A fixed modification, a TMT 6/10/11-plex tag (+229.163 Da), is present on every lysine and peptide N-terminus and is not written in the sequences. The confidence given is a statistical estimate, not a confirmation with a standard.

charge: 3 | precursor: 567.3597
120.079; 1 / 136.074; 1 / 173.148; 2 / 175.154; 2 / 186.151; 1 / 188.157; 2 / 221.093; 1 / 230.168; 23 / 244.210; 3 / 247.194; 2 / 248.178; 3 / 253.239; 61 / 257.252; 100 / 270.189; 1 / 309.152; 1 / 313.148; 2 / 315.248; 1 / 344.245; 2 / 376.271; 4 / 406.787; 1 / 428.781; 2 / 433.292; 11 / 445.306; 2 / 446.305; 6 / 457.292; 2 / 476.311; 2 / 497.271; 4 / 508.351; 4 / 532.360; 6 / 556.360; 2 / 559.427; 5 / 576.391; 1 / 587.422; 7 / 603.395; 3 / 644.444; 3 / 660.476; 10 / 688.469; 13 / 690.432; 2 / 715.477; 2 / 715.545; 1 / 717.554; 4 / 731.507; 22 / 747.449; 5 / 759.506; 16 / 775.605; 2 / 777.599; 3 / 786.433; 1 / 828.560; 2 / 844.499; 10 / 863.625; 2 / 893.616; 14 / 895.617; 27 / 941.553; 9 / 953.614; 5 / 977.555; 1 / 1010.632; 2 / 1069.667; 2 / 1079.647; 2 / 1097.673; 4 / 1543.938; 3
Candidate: KTAPPGSAVGK
Confidence: 0.99
Monoisotopic mass: 1699.0601 Da | Intensity explained: 38% | Organism: Homo sapiens | Observed mass: 1699.057 Da
Peaks accounted for:
ion	m/z
whole tag	230.168
PGSA internal	313.148
y(1)	376.271
b(4)²⁺	428.781
y(2)	433.292
y(3)	532.360
a(1)	559.427
b(1)	587.422
y(4)	603.395
a(2)	660.476
b(2)	688.469
y(5)	690.432
a(3)	731.507
y(6)	747.449
b(3)	759.506
y(7)	844.499
y(8)	941.553
b(5)	953.614
b(6)	1010.632
a(7)	1069.667
b(7)-H2O	1079.647
b(7)	1097.673

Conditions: This sample is of Homo sapiens origin. CHAPS lysis, W6/32 anti-HLA class I immunoprecipitation of MHC I peptides, TMT labeling (TMT6plex cell lines, TMT10plex tissues), C18 desalting; nanoLC C18 106-min gradient, Orbitrap Exploris 480 positive mode DDA top20. The sample: material: cells; strain: RKO; clinical group: colorectal carcinoma; extract: MHC class I immunoprecipitation (W6/32); tmt channels: four technical replicates of one cell line (126-129). enzyme=trypsin. MS instrument: Orbitrap Exploris 480.